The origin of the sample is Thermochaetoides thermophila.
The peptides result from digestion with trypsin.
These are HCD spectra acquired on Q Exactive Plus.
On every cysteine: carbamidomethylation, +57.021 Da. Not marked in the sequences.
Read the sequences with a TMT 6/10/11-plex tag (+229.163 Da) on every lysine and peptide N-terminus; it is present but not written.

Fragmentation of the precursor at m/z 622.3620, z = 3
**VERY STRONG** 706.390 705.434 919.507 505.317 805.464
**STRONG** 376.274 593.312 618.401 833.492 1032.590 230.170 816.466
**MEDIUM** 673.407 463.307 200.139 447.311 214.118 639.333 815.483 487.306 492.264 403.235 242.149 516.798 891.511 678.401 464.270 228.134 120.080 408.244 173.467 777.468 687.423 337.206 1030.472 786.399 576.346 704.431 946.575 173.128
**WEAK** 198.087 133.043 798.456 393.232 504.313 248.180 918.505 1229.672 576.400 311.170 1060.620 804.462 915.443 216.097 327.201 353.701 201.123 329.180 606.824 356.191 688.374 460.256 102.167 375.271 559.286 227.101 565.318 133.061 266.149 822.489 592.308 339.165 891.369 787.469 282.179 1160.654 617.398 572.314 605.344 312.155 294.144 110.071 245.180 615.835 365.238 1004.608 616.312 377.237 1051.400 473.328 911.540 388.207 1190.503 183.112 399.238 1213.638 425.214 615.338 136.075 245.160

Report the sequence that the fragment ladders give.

A precursor at m/z 622.3620 with charge 3+ means a neutral mass of 1864.064 Da.

The y ladder begins at 19.018 (water plus a proton) and is read from the C-terminus:
y1 376.274: +357.256 = K(+229.16)
y2 505.317: +129.043 = E
y3 618.401: +113.084 = L/I
y4 705.434: +87.033 = S
y5 833.492: +128.058 = Q
y6 946.575: +113.083 = L/I
y7 1060.620: +114.045 = N
Last y ion to MH+: 804.45 = an unresolved gap

b series, reading in from the N-terminus, initial value a proton (1.007):
b1 393.232: +392.225 = Y with the terminal +229.16
b2 464.270: +71.038 = A
b3 593.312: +129.042 = E
b4 706.390: +113.078 = L/I
b5 805.464: +99.074 = V
b6 919.507: +114.043 = N
b7 1032.590: +113.083 = L/I
b8 1160.654: +128.064 = Q

Match = YAELVNLQSLEK, mass (calc.) = 1864.071 Da. Telling L from I takes more than these masses.

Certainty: almost certain, 99%
Fragment ions:
y1 +K: 376.274
y2 +E: 505.317
y3 +L: 618.401
y4 +S: 705.434
y5 +Q: 833.492
y6 +L: 946.575
y7 +N: 1060.620
b1 +Y: 393.232
b2 +A: 464.270
b3 +E: 593.312
b4 +L: 706.390
b5 +V: 805.464
b6 +N: 919.507
b7 +L: 1032.590
b8 +Q: 1160.654
y2-H2O: 487.306
y4-H2O: 687.423
y5-H2O: 815.483
y5-NH3: 816.466
y5-H2O++: 408.244
b9-H2O: 1229.672
a1: 365.238
a3: 565.318
a4: 678.401
a5: 777.468
a6: 891.511
int. SL-CO: 173.128
int. SL-H2O: 183.112
int. QS-H2O: 198.087
int. NL-CO: 200.139
int. SL: 201.123
int. VN: 214.118
int. QS: 216.097
int. NL: 228.134
int. LQ: 242.149
int. LQS-H2O: 311.170
int. LVN: 327.201
int. LQS: 329.180
int. NLQ: 356.191
immonium Y: 136.075
intact tag: 230.170